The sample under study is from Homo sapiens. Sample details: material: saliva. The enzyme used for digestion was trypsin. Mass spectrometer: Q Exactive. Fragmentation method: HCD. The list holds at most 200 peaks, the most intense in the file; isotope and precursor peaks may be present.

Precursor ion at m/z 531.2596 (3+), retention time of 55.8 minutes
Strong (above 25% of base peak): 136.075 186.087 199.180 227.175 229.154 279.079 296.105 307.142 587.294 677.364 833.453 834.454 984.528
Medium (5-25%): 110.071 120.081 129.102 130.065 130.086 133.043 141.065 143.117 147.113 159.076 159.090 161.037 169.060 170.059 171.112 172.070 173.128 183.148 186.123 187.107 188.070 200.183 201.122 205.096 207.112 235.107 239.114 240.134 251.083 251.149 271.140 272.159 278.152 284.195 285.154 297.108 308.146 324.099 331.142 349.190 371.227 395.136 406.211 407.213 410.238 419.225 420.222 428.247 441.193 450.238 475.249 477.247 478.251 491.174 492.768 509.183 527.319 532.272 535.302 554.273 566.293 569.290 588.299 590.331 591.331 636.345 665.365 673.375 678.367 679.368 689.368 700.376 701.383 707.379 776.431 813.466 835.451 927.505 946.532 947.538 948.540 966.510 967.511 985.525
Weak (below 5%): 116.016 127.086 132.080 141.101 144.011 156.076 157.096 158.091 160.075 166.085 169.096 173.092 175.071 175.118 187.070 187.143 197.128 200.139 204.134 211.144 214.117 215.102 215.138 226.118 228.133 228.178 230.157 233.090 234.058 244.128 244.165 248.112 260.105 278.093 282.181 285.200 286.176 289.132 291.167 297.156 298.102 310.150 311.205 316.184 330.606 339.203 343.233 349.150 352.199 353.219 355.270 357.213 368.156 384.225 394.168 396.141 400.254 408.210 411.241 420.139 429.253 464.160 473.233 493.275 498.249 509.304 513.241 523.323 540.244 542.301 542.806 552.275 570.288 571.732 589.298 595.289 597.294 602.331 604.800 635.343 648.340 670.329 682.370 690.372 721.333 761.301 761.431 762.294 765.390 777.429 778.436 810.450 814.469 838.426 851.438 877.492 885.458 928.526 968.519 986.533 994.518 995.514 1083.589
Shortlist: {"C(cam)YANVGNLLHTAMK": "confident"}
Precursor error: -4.8 ppm | Protein match: Alpha-2-macroglobulin-like protein 1 (A2ML1, A8K2U0) | Location: 1075-1088 | Protein's organism: Homo sapiens | Measured neutral mass: 1590.757 Da
Peak annotations: {"110.07": "imm H", "129.10": "y1-H2O", "130.09": "y1-NH3", "133.04": "a1", "136.08": "imm Y", "147.11": "y1", "271.14": "int(NVG)", "278.15": "y2", "285.15": "int(ANV)", "296.11": "a2", "297.11": "a2 M+1", "310.15": "int(HTA)", "324.10": "b2", "349.15": "int(YAN)", "349.19": "y3", "352.20": "int(LHT)", "384.23": "int(VGNL)", "395.14": "b3", "396.14": "b3 M+1", "441.19": "int(HTAM)", "450.24": "y4", "491.17": "b4-H2O", "492.77": "y9++", "493.28": "y9++ M+1", "509.18": "b4", "542.30": "y10++", "542.81": "y10++ M+1", "569.29": "y5-H2O", "570.29": "y5-H2O M+1", "587.29": "y5", "588.30": "y5 M+1", "589.30": "y5 M+2", "682.37": "y6-H2O", "700.38": "y6", "701.38": "y6 M+1", "707.38": "y13-H2O++", "761.30": "b7-H2O", "762.29": "b7-NH3", "813.47": "y7", "814.47": "y7 M+1", "927.51": "y8", "966.51": "y9-H2O", "967.51": "y9-H2O M+1", "968.52": "y9-H2O M+2", "984.53": "y9", "985.53": "y9 M+1", "986.53": "y9 M+2", "1083.59": "y10"}